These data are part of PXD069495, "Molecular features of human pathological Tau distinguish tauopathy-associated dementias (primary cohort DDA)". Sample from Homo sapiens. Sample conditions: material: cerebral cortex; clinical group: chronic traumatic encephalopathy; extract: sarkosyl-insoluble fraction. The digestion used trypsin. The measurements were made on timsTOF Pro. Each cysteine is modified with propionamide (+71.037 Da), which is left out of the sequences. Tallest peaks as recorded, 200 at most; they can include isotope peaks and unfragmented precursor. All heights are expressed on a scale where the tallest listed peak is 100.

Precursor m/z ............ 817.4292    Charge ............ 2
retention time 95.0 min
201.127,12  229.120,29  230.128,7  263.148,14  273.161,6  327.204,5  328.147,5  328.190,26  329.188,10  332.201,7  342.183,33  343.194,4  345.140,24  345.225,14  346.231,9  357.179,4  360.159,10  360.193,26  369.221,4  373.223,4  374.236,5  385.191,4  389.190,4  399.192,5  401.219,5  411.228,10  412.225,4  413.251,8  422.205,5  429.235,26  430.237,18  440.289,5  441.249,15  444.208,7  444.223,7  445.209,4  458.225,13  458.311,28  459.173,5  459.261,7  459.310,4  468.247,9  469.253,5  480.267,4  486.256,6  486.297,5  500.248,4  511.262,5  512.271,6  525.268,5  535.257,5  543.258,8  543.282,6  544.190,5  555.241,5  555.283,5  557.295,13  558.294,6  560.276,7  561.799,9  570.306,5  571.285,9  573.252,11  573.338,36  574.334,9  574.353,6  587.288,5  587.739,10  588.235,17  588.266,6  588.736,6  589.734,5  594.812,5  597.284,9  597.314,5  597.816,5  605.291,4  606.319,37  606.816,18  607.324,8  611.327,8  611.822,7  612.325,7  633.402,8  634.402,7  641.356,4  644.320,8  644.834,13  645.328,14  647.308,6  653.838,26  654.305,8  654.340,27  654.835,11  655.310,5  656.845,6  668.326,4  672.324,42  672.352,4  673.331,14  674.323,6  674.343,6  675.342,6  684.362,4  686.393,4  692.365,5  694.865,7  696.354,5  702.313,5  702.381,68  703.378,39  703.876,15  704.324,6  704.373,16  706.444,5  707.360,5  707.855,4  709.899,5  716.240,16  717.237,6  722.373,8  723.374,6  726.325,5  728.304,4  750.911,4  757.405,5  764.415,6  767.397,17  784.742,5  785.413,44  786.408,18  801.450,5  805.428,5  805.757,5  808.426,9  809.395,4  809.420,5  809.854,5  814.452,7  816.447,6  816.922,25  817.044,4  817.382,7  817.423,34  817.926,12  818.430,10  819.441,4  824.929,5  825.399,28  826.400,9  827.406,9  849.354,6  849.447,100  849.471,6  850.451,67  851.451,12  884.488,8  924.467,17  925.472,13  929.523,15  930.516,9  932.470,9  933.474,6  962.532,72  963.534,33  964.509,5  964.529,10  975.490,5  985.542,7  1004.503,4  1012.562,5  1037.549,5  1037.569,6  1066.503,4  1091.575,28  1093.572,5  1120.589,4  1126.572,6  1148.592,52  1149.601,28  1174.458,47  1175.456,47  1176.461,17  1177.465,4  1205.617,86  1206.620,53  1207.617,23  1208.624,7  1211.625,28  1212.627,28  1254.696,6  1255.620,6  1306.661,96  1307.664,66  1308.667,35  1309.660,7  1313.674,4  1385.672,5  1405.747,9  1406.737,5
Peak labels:
- 849.447: y7
- 1306.661: y12
- 1205.617: y11
- 962.532: y8
- 702.381: y6
- 850.451: y7 iso1
- 1307.664: y12 iso1
- 1206.620: y11 iso1
- 1148.592: y10
- 785.413: b8
- 672.324: b7
- 703.378: y6 iso1
- 573.338: y5
- 1308.667: y12 iso2
- 817.423: parent^2+
- 963.534: y8 iso1
- 229.120: b2
- 458.311: y4
- 1149.601: y10 iso1
- 1091.575: y9
- 654.340: y12^2+ iso1
- 429.235: b4
- 653.838: y12^2+
- 328.190: b3
- 345.140: int. TGGE
- 1207.617: y11 iso2
- 767.397: b8-H2O
- 645.328: y12-NH3^2+
- 673.331: b7 iso1
- 345.225: y3
- 644.834: y12-H2O^2+
- 201.127: a2
- 851.451: y7 iso2
- 817.926: parent^2+ iso1
- 654.835: y12^2+ iso2
- 411.228: b4-H2O
- 964.529: y8 iso2
- 818.430: parent^2+ iso2
- 932.470: b9
- 468.247: b5-H2O
- 808.426: parent-H2O^2+
- 1405.747: y13
- 654.305: b7-H2O
- 694.865: y13-NH3^2+
- 1309.660: y12 iso3
- 1208.624: y11 iso3
- 543.282: b6
- 933.474: b9 iso1
- 486.256: b5
- 525.268: b6-H2O
- 655.310: b7-H2O iso1
- 469.253: b5-H2O iso1
- 750.911: y14-H2O^2+
- 459.310: y4 iso1
- 357.179: int. GGEL
- 684.362: y6-H2O
Likeliest peptide: DLVTGGELFEDIVAR
Reliability: confident
Modifications: none | Precursor mass error: +4.9 ppm | Intensity explained: 54% | Neutral mass: 1632.844 Da